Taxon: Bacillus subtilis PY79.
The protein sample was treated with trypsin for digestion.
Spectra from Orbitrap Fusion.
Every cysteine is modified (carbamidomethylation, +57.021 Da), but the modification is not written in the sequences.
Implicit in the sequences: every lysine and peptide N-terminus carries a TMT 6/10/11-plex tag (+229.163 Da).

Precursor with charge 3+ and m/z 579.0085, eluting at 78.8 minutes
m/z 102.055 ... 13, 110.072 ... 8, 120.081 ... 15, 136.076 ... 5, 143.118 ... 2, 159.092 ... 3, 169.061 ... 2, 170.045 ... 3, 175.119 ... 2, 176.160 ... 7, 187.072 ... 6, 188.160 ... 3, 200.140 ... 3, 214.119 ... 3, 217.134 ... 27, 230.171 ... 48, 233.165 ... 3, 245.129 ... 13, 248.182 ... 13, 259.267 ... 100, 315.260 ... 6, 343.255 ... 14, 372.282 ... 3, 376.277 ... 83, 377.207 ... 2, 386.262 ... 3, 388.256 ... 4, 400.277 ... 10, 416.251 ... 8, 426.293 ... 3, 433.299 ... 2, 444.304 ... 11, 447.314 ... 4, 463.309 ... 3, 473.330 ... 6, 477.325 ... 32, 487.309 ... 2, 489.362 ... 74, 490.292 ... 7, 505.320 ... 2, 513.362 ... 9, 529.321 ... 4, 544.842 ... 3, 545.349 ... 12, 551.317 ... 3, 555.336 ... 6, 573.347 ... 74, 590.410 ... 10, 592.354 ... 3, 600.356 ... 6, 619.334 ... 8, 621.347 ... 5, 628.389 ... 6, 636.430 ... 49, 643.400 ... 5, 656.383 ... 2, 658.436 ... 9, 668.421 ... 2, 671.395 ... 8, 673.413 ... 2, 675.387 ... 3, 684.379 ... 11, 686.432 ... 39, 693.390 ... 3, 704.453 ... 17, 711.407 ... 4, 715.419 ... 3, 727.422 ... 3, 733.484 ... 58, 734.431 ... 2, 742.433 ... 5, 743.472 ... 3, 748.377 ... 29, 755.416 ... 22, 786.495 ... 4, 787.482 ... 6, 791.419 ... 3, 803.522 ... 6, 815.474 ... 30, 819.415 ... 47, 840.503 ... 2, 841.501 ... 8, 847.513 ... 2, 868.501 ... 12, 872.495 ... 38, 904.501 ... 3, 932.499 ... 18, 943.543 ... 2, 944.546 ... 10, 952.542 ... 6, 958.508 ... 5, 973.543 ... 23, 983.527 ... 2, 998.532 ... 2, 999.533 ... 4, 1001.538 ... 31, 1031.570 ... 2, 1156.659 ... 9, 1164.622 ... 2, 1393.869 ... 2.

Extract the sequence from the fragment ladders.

The precursor ion (m/z 579.0085, charge 3+) has a neutral mass of 1734.004 Da.

Reading the y ions from the C-terminus, with water plus a proton (19.018) as the start:
y1 376.277: +357.259 = K(+229.16)
y2 477.325: +101.048 = T
y3 590.410: +113.085 = L/I
y4 704.453: +114.043 = N
y5 803.522: +99.069 = V
Subtract the last y ion from the whole peptide (MH+): 931.49 = an unresolved gap

The b series is read from the N-terminus and starts from a proton (1.007):
b1 377.207: +376.200 = M(+15.99) with the terminal +229.16
b2 490.292: +113.085 = L/I
b3 619.334: +129.042 = E
b4 748.377: +129.043 = E
b5 819.415: +71.038 = A
b6 932.499: +113.084 = L/I
b7 1031.570: +99.071 = V

Record: peptide M(ox)IEEAIVNLTK, matched; mass 1734.000 Da, calculated. The steps do not tell L from I, so the letters chosen there are not shown by the ladders.

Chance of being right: 0.99
What each peak is: 102.06: immonium E; 230.17: cleaved tag; 376.28: y1; 377.21: b1; 426.29: b2-CH4SO; 477.33: y2; 490.29: b2; 555.34: b3-CH4SO; 590.41: y3; 619.33: b3; 671.40: y10-NH3++; 684.38: b4-CH4SO; 704.45: y4; 748.38: b4; 755.42: b5-CH4SO; 786.50: y5-NH3; 791.42: a5; 803.52: y5; 819.42: b5; 868.50: b6-CH4SO; 904.50: a6; 932.50: b6; 1031.57: b7
Apparently also in the isolation window: LTEIEGEPFLK/3 at m/z 578.67, with 444.30: b2; 489.36: y2; 573.35: b3; 636.43: y3; 686.43: b4; 733.48: y4; 815.47: b5; 872.50: b6; 1001.54: b7